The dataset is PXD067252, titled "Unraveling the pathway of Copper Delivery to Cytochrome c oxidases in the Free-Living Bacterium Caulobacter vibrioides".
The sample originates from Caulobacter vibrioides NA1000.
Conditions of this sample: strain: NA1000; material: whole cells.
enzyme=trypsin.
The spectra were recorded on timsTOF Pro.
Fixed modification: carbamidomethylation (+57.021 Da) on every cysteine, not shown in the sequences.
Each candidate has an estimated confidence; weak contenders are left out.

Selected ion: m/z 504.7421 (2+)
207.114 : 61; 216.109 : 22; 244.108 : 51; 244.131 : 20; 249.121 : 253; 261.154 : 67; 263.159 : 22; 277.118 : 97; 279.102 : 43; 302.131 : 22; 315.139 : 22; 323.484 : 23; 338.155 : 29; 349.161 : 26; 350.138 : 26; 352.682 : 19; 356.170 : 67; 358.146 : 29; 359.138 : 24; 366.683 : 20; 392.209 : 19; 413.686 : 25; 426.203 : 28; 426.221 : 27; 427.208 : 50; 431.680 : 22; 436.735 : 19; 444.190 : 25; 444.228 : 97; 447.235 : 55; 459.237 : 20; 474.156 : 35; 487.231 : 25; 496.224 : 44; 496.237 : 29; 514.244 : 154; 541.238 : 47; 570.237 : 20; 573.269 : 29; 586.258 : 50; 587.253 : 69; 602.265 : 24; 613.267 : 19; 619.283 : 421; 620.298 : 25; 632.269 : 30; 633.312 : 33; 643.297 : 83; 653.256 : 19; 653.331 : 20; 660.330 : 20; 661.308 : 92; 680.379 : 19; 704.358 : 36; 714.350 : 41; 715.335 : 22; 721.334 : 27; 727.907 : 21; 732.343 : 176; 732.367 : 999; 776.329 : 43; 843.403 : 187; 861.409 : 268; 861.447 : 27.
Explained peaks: 261.154 y2, 447.235 y3, 619.283 y5, 732.367 y6, 366.683 y6 2+, 861.409 y7, 277.118 b2, 244.131 y2-NH3, 487.231 y4-NH3, 714.350 y6-H2O, 715.335 y6-NH3, 843.403 y7-H2O, 249.121 a2, 496.224 p-NH3 2+, 244.108 internal-GW
Assignment: FELDGWNK
P(correct): 98%
PTMs: none
Formula: C47H65N11O14
Backbone bonds with an ion: 5 of 7
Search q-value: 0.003